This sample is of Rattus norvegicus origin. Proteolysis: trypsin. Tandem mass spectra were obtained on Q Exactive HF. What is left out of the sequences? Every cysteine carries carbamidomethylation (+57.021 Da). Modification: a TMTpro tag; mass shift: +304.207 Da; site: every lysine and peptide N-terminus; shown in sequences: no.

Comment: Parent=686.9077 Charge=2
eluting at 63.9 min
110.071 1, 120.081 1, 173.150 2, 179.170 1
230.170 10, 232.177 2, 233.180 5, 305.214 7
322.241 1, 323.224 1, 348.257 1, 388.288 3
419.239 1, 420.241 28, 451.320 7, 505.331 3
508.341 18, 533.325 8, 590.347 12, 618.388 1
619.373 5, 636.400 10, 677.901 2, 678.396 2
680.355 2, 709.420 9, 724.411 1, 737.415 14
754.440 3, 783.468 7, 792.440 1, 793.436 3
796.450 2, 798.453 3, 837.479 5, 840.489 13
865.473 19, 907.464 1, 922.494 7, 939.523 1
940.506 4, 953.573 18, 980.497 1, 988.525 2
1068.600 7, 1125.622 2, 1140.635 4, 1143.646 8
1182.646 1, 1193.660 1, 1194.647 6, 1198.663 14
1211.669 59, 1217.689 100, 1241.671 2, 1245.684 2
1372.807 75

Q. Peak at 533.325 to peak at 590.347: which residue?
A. Peak-to-peak difference 57.022; matches glycine (G), residue mass 57.021.

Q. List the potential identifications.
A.
1. DLGFQGK: 99%

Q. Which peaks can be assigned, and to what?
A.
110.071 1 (n/a), 120.081 1 (immonium F), 173.150 2 (n/a), 179.170 1 (n/a)
230.170 10 (n/a), 232.177 2 (n/a), 233.180 5 (n/a), 305.214 7 (tag ion)
322.241 1 (n/a), 323.224 1 (n/a), 348.257 1 (n/a), 388.288 3 (n/a)
419.239 1 (n/a), 420.241 28 (b1), 451.320 7 (y1), 505.331 3 (a2)
508.341 18 (y2), 533.325 8 (b2), 590.347 12 (b3), 618.388 1 (y3-H2O)
619.373 5 (y3-NH3), 636.400 10 (y3), 677.901 2 (precursor-H2O++), 678.396 2 (precursor-NH3++)
680.355 2 (n/a), 709.420 9 (a4), 724.411 1 (n/a), 737.415 14 (b4)
754.440 3 (n/a), 783.468 7 (y4), 792.440 1 (n/a), 793.436 3 (n/a)
796.450 2 (n/a), 798.453 3 (n/a), 837.479 5 (a5), 840.489 13 (y5)
865.473 19 (b5), 907.464 1 (n/a), 922.494 7 (b6), 939.523 1 (n/a)
940.506 4 (n/a), 953.573 18 (y6), 980.497 1 (n/a), 988.525 2 (n/a)
1068.600 7 (n/a), 1125.622 2 (n/a), 1140.635 4 (n/a), 1143.646 8 (n/a)
1182.646 1 (n/a), 1193.660 1 (n/a), 1194.647 6 (n/a), 1198.663 14 (n/a)
1211.669 59 (n/a), 1217.689 100 (n/a), 1241.671 2 (n/a), 1245.684 2 (n/a)
1372.807 75 (precursor)

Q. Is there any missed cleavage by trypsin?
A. No missed cleavages.